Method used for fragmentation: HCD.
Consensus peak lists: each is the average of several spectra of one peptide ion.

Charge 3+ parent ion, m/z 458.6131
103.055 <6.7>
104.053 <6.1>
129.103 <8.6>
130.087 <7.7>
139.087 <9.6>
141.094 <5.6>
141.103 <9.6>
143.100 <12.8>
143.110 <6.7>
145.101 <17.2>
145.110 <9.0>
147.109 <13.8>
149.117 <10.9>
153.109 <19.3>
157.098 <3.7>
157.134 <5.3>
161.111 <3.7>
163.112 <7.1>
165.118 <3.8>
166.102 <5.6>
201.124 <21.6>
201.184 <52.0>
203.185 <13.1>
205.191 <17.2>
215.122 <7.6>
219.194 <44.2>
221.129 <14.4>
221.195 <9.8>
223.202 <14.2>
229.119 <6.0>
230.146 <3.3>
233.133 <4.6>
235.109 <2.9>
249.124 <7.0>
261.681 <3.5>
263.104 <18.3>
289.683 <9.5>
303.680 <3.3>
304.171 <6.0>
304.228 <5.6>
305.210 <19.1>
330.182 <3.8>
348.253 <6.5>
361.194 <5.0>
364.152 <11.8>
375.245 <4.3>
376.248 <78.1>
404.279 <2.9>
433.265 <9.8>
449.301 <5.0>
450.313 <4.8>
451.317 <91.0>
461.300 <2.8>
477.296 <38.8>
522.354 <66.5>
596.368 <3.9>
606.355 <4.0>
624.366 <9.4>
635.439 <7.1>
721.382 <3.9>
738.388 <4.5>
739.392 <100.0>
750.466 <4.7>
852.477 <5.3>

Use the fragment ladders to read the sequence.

The precursor m/z of 458.6131 at charge 3+ translates to a neutral mass of 1372.817 Da.

y series | from C-terminus | start H2O + H+ (19.018):
y1 451.317: +432.299 = K(+304.21)
y2 522.354: +71.037 = A
y3 635.439: +113.085 = L/I
y4 750.466: +115.027 = D
Taking the last y ion from MH+ leaves 623.36 = a gap that could be R + Y, after taking off the terminal +304.21

From a start of one proton (1.007), the b ions read from the N-terminal end:
b1 376.248: +375.241 = A with the terminal +304.21
b2 477.296: +101.048 = T
b3 624.366: +147.070 = F
b4 739.392: +115.026 = D
b5 852.477: +113.085 = L/I
Going from the last b ion to the whole peptide (MH+ minus water): 503.34 = a gap that could be A + K(+304.21)

Match = [iTRAQ8plex]-ATFDLAK[iTRAQ8plex], mass (calc.) = 1372.818 Da. The steps do not tell L from I, so the letters chosen there are not shown by the ladders.

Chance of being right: 99%
Ions assigned:
201.124,int(DL-CO)
221.129,int(TF-CO)
229.119,int(DL)
235.109,int(FD-CO)
249.124,int(TF)
261.681,y2++
263.104,int(FD)
305.210,cleaved tag
348.253,a1
364.152,int(TFD)
376.248,b1
449.301,a2
451.317,y1
477.296,b2
522.354,y2
596.368,a3
606.355,b3-H2O
624.366,b3
635.439,y3
721.382,b4-H2O
739.392,b4
750.466,y4
852.477,b5